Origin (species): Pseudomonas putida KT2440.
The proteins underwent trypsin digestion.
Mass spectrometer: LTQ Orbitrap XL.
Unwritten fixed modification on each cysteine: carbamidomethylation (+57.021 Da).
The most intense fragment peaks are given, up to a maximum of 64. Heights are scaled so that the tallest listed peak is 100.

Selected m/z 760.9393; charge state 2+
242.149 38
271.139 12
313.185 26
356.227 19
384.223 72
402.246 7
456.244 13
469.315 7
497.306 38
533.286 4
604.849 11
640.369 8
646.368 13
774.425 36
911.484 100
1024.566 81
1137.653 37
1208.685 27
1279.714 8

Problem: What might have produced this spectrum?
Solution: GALAAIIHQLMGGLR
Probability: 99%

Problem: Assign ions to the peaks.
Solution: 242.149 (b3); 313.185 (b4); 356.227 (a5); 384.223 (b5); 402.246 (y4); 456.244 (y8^2+); 497.306 (b6); 533.286 (y5); 604.849 (y11^2+); 640.369 (y12^2+); 646.368 (y6); 774.425 (y7); 911.484 (y8); 1024.566 (y9); 1137.653 (y10); 1208.685 (y11); 1279.714 (y12)

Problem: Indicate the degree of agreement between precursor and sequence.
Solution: Error in ppm: -1.1 (calculated m/z 760.9401).

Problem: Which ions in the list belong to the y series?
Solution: y4, y5, y6, y7, y8, y9, y10, y11 and y12.

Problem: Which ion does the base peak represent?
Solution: The signal at m/z 911.484 is annotated y8: the last 8 residues (HQLMGGLR), charge 1+.